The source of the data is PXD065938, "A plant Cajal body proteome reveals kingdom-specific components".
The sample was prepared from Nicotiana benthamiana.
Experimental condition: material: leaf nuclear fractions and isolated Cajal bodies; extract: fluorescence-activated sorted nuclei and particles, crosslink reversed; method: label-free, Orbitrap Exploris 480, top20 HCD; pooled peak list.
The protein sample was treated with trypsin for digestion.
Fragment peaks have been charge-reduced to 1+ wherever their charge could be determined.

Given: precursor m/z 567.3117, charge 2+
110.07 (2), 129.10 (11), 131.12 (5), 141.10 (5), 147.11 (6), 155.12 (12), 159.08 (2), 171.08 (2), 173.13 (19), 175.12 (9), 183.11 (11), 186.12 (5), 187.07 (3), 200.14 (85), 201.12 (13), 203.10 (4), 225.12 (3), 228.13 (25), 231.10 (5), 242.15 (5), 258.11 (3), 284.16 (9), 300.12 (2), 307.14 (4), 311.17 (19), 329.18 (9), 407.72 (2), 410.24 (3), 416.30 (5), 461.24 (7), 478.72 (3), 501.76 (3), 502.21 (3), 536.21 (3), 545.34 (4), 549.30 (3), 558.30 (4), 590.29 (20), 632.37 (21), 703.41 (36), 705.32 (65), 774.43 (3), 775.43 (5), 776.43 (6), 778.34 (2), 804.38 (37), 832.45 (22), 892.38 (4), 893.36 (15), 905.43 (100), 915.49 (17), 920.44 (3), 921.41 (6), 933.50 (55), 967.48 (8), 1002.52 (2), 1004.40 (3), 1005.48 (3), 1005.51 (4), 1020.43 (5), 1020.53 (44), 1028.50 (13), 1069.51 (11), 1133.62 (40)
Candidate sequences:
1. LSTEASELRK (0.99)
Theoretical neutral mass: 1132.6088 Da
Explained intensity: 37%
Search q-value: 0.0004
Interpreted peaks: 129.10 [y1-H2O], 147.11 [y1], 173.13 [a2], 183.11 [b2-H2O], 201.12 [b2], 284.16 [b3-H2O], 407.72 [y7-H2O^2+], 416.30 [y3], 501.76 [y9-H2O^2+], 545.34 [y4], 558.30 [precursor-H2O^2+], 632.37 [y5], 703.41 [y6], 832.45 [y7], 915.49 [y8-H2O], 933.50 [y8], 1002.52 [y9-H2O], 1020.53 [y9], 1133.62 [precursor]